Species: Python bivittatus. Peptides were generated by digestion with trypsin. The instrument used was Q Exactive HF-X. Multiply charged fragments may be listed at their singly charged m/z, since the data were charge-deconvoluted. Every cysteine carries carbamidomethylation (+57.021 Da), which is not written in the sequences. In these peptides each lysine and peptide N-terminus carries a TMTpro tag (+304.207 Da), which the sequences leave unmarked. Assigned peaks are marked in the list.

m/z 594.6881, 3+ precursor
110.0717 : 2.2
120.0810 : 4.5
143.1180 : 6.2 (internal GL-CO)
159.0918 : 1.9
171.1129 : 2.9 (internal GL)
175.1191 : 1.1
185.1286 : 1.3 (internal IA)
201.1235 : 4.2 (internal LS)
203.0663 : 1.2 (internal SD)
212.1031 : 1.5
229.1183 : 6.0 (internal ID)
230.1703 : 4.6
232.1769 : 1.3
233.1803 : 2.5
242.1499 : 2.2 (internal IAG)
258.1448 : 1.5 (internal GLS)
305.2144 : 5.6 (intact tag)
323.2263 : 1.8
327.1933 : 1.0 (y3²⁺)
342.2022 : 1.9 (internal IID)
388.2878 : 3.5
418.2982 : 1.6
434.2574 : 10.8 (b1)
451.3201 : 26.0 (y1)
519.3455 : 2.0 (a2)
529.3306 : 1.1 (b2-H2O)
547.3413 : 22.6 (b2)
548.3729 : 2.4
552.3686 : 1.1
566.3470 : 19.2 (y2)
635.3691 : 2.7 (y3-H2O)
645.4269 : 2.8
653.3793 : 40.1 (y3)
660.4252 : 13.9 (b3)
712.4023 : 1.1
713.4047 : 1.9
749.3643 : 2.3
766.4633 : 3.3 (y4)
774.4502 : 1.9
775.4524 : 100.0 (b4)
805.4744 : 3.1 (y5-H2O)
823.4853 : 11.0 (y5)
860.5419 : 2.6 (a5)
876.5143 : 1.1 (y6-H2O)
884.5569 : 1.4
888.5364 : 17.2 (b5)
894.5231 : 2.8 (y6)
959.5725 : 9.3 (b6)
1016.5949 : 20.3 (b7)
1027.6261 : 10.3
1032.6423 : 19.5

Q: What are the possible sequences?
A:
1) EIIDIAGLSDK - firm, 99%

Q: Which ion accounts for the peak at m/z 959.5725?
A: The peak at m/z 959.5725 is assigned to b6, which represents the first 6 residues (EIIDIA), charge 1+.